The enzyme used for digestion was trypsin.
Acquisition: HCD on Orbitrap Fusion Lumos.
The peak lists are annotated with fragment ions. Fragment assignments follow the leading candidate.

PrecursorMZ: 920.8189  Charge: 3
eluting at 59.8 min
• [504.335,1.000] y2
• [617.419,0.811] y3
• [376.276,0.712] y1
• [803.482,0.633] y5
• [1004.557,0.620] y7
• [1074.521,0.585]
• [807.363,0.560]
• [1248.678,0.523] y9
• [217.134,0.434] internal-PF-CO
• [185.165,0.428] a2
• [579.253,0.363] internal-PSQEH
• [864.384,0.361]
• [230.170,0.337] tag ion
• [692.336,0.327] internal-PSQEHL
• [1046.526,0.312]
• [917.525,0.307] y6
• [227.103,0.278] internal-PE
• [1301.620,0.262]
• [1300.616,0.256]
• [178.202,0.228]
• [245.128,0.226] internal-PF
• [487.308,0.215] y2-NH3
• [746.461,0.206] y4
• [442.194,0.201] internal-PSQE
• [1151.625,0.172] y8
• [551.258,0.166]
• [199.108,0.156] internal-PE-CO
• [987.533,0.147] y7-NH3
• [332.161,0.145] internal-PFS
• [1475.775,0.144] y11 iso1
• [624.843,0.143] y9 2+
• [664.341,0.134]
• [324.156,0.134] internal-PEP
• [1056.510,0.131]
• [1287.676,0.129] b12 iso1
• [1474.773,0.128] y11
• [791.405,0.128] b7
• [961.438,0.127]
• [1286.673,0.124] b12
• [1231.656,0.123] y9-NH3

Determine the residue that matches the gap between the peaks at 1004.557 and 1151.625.
The residue mass of phenylalanine (F) is 147.068, which matches the gap of 147.068.

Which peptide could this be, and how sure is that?
VIPSQEHLDGPLPEPFSNGEIQK(tmt) [confident, 99%]

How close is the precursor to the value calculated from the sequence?
Using the theoretical m/z of 920.8184, one obtains an error of +0.6 ppm.

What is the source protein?
Na(+)/H(+) exchange regulatory cofactor NHE-RF1 (Nherf1, P70441), residues 239 to 261.